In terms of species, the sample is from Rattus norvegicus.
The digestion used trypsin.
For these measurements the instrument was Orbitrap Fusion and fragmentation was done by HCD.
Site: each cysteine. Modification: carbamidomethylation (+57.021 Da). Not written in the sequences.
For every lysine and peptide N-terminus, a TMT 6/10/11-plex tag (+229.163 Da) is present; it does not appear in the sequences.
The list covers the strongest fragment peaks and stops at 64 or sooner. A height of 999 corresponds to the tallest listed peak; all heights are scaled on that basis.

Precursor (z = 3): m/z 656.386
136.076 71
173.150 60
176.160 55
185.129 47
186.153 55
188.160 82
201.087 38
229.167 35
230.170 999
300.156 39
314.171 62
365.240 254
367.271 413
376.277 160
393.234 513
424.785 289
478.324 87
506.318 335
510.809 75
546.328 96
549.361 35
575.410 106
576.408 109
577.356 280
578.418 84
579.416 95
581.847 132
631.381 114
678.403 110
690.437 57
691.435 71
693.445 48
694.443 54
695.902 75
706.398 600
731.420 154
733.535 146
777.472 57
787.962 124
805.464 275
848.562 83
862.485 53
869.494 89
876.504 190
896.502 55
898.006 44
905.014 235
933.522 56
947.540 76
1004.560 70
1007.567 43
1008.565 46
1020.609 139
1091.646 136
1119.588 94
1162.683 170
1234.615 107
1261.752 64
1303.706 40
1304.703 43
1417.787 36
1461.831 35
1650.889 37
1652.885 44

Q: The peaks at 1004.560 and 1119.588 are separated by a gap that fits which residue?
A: The spacing of 115.028 matches aspartate (D), whose residue mass is 115.027.

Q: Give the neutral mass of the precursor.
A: Neutral mass = 3 × (m/z − 1.00728) = 1966.136 Da.

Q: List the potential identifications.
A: YLAEVAAGDDKK (99%)

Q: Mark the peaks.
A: immonium Y = 136.08; LA internal = 185.13; AE internal = 201.09; tag ion = 230.17; AEV internal = 300.16; LAE internal = 314.17; a1 = 365.24; y2^2 = 367.27; y1 = 376.28; b1 = 393.23; y3^2 = 424.79; a2 = 478.32; b2 = 506.32; y5^2 = 510.81; y6^2 = 546.33; a3 = 549.36; b3 = 577.36; y7^2 = 581.85; y8^2 = 631.38; a4 = 678.40; y9^2 = 695.90; b4 = 706.40; y10^2 = 731.42; y2 = 733.54; a5 = 777.47; y11^2 = 787.96; b5 = 805.46; y3 = 848.56; b6 = 876.50; b7 = 947.54; b8 = 1004.56; y5 = 1020.61; y6 = 1091.65; b9 = 1119.59; y7 = 1162.68; b10 = 1234.62; y8 = 1261.75; y10 = 1461.83